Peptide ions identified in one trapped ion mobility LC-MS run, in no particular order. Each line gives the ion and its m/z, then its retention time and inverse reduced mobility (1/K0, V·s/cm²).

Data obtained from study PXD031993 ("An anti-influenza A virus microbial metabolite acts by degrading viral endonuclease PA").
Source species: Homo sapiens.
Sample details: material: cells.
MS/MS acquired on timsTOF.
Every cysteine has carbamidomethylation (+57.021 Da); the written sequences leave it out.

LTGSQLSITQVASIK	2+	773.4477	53.0	1.054
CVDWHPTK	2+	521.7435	13.0	0.850
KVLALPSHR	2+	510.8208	11.8	0.880
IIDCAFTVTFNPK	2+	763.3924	60.2	1.066
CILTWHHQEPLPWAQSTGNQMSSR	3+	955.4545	51.2	1.057
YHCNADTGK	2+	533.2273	1.9	0.849
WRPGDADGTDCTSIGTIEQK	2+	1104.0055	33.9	1.199
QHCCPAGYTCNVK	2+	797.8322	8.9	1.043
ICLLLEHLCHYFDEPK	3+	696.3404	68.0	0.950
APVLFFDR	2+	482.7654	56.2	0.839
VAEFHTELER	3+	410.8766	22.0	0.760
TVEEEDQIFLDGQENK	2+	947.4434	42.9	1.133
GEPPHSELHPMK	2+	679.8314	8.6	0.982
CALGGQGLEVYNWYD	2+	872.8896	74.7	1.084
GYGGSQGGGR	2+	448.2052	6.1	0.782
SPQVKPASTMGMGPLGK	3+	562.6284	31.6	0.820
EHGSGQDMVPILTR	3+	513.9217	38.2	0.790
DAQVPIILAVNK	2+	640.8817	60.0	0.935
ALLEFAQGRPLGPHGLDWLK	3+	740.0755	69.0	0.955
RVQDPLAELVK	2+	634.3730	46.6	0.970
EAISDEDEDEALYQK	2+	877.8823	28.5	1.094
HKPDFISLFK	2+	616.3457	46.2	0.970
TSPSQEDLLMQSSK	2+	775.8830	31.0	1.029
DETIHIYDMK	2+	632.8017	35.7	0.965
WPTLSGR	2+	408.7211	33.9	0.779
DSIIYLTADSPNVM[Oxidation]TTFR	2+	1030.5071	66.3	1.211
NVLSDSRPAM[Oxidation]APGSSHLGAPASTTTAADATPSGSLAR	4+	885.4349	34.0	1.136
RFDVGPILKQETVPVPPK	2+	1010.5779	69.6	1.264
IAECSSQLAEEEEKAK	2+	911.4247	17.3	1.163
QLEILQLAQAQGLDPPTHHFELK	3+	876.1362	71.1	1.024
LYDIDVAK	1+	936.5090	33.8	1.119
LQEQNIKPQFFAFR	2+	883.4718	53.9	1.167
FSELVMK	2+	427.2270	32.2	0.773
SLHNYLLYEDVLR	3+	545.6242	58.5	0.822
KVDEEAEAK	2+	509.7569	6.0	0.844
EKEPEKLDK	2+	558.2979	6.7	0.860
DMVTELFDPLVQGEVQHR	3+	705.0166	81.2	0.872
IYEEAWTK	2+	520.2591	26.9	0.855
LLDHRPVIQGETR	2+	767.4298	16.6	1.070
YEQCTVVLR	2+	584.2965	25.3	0.931
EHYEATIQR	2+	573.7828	9.5	0.891
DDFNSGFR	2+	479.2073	24.2	0.820
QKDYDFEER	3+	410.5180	12.9	0.761
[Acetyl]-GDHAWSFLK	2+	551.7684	54.8	0.901
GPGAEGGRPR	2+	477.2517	4.7	0.831
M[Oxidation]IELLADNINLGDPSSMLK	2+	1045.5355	79.6	1.197
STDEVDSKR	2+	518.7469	3.8	0.859
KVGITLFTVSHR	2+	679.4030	36.7	1.016
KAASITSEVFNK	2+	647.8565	25.6	0.963
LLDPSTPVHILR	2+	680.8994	47.3	0.989
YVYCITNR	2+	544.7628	25.7	0.890
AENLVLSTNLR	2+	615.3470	42.0	0.955
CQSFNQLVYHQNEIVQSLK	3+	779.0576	54.7	0.957
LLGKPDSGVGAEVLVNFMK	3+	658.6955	72.0	0.848
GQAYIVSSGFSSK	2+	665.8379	33.0	0.970
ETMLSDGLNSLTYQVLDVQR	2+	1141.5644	81.5	1.271
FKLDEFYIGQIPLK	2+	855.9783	74.6	1.127